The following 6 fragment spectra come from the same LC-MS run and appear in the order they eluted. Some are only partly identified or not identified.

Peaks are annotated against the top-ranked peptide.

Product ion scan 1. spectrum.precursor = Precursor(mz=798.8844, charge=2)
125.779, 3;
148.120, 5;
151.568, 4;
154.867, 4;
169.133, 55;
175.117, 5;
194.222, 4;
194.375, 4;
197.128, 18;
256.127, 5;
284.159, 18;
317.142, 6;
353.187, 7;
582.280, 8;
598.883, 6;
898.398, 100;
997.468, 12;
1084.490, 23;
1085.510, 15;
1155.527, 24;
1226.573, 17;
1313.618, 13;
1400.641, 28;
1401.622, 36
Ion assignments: no ion series assigned
Hits: unknown
Neutral mass: 1595.754 Da

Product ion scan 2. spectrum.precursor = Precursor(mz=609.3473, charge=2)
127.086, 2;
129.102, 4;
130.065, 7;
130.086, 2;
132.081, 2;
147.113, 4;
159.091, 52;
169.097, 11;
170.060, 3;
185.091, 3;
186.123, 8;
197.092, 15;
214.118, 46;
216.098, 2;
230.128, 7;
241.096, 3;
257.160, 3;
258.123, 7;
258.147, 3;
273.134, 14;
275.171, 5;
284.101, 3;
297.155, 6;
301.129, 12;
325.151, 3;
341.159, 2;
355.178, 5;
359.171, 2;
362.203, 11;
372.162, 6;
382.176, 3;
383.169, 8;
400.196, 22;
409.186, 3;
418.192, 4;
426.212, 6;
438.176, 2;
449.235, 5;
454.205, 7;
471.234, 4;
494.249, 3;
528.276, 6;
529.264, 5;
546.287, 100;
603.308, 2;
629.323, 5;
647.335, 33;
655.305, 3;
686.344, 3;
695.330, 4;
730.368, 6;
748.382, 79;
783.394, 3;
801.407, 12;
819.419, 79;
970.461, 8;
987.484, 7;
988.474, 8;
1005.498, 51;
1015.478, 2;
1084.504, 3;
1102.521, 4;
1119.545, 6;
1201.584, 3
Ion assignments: no ion series assigned
Hits: unidentified
Neutral mass: 1216.680 Da

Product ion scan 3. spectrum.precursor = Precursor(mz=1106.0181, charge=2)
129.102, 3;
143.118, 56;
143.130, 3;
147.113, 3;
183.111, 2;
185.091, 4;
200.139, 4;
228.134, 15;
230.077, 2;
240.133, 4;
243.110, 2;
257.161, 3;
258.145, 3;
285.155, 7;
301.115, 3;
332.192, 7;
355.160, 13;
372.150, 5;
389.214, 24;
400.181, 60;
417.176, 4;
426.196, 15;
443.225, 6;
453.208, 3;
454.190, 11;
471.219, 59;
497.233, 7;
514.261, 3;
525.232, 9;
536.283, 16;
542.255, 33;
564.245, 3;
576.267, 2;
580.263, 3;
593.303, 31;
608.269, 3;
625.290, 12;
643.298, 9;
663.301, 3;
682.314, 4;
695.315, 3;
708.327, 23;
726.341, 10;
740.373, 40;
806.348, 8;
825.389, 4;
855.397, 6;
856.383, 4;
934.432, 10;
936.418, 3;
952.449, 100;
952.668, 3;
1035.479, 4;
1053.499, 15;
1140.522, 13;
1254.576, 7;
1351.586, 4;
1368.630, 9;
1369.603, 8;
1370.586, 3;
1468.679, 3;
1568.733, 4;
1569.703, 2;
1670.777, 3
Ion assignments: no ion series assigned
Hits: unidentified
Neutral mass: 2210.022 Da

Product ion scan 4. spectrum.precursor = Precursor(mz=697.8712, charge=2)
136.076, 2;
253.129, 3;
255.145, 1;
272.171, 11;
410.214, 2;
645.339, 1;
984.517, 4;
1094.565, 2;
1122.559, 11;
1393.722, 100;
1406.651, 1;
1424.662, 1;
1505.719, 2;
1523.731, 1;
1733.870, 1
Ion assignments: no ion series assigned
Hits: none found
Neutral mass: 1393.728 Da

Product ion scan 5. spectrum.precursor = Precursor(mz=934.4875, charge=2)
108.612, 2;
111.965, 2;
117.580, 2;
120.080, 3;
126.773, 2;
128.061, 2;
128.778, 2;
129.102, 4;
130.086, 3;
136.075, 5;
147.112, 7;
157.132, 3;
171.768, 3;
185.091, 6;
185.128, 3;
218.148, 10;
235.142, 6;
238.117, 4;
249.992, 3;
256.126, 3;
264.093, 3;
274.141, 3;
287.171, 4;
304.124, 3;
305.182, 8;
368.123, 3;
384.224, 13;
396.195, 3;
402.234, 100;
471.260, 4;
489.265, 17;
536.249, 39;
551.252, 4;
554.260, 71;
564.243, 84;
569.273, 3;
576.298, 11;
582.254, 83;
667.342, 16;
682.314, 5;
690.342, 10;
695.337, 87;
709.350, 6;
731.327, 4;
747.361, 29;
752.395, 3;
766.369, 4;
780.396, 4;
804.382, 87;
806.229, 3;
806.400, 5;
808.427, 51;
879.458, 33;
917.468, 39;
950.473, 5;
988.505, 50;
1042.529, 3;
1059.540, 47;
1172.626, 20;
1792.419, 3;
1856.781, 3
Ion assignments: no ion series assigned
Hits: none found
Neutral mass: 1866.960 Da

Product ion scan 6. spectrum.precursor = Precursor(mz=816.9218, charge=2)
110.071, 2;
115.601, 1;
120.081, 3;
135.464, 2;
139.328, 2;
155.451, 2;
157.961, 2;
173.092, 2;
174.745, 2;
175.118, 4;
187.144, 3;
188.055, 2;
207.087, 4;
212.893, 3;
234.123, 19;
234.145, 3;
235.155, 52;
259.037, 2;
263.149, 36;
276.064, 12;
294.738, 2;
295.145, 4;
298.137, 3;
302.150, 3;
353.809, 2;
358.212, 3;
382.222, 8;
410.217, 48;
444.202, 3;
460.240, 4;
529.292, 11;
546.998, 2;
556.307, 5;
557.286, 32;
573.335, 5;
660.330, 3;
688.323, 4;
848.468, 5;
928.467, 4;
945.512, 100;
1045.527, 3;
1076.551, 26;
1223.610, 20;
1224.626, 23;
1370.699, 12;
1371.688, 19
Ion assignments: no ion series assigned
Hits: unidentified
Neutral mass: 1631.829 Da

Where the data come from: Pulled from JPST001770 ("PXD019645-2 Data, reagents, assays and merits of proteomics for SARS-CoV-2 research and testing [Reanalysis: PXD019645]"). Enzymatic digestion was performed using trypsin. Mass spectrometer: Orbitrap Fusion Lumos.